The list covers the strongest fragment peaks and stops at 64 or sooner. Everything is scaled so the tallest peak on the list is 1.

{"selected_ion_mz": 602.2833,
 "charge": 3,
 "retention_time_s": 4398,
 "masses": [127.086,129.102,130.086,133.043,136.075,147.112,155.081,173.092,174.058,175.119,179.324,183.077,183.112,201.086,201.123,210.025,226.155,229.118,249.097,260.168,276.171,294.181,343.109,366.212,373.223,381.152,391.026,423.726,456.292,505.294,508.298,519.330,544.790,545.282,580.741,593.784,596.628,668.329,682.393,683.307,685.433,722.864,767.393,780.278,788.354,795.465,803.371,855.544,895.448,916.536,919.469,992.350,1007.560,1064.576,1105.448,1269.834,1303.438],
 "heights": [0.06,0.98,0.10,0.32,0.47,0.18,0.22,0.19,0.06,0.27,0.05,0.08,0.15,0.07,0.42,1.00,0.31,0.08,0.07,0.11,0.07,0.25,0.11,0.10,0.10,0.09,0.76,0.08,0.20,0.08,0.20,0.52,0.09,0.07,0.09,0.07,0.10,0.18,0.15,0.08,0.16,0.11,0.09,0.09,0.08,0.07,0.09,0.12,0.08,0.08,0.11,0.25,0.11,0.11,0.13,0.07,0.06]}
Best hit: EAC(+57.02)DQHGPDLYPKFK
Confidence: 50%
Not ruled out: EAC(+57.02)DQHGPDIYPKFK (50%)
I/L variants: identical fragment masses.
Peak annotations under the best match:
- 129.102: y1-H2O
- 130.086: y1-NH3
- 133.043: Imm-C(cam)
- 136.075: Imm-Y
- 147.112: y1
- 173.092: a2
- 183.077: b2-H2O
- 201.086: b2
- 260.168: y4++
- 276.171: y2-H2O
- 294.181: y2
- 343.109: b3-H2O
- 373.223: internal PKF
- 381.152: internal DQH
- 519.330: y4
- 682.393: y5
- 722.864: y12++
- 780.278: b7-H2O
- 992.350: b9-H2O
- 1007.560: y8
- 1064.576: y9
- 1105.448: b10-H2O

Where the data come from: The study's record names Homo sapiens and Mus musculus. The enzyme used for digestion was trypsin. The experiment used Q Exactive as its mass spectrometer.